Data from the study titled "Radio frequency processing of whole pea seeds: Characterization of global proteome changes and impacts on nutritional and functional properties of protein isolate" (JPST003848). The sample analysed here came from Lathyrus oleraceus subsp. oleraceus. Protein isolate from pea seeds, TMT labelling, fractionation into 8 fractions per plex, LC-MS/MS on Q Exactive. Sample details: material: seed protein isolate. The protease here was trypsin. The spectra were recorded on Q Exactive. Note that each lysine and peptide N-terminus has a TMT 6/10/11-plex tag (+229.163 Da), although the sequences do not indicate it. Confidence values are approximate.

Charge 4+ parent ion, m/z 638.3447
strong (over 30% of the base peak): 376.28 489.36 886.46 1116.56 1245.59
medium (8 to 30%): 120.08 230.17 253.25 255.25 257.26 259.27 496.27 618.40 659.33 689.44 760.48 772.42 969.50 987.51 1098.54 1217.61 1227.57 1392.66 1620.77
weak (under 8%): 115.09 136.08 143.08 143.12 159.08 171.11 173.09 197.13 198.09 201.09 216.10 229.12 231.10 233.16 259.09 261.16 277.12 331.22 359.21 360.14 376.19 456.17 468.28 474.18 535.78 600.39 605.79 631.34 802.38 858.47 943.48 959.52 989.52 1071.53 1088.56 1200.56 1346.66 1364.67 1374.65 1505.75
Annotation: 376.28 = y1, 489.36 = y2, 618.40 = y3, 689.44 = y4, 760.48 = y5, 359.21 = b1, 496.27 = b2, 659.33 = b3, 772.42 = b4, 886.46 = b5, 987.51 = b6, 1116.56 = b7, 1245.59 = b8, 1392.66 = b9, 1505.75 = b10, 1620.77 = b11, 600.39 = y3-18, 969.50 = b6-18, 1098.54 = b7-18, 1374.65 = b9-18, 802.38 = b11-17(2+), 331.22 = a1, 468.28 = a2, 631.34 = a3, 858.47 = a5, 959.52 = a6, 1088.56 = a7, 1364.67 = a9, 115.09 = int. AA-28, 143.08 = int. AA, 143.12 = int. AV-28, 171.11 = int. AV, 173.09 = int. AE-28, 198.09 = int. NT-18, 201.09 = int. AE, 216.10 = int. NT, 229.12 = int. ID, 231.10 = int. TE, 233.16 = int. FI-28, 259.09 = int. EE, 261.16 = int. FI, 277.12 = int. EF, 360.14 = int. TEE, 376.19 = int. FID, 474.18 = int. NTEE, 120.08 = immonium F, 136.08 = immonium Y, 230.17 = tag ion
Sequence: EHYLNTEEFIDAVAAELK (prob. 0.99)
Modifications: only the fixed ones; Elemental formula: C110[13C]8H182N24[15N]2O36; Error: +3.0 ppm; Matched intensity: 84%; Order taken from the database: A12-V13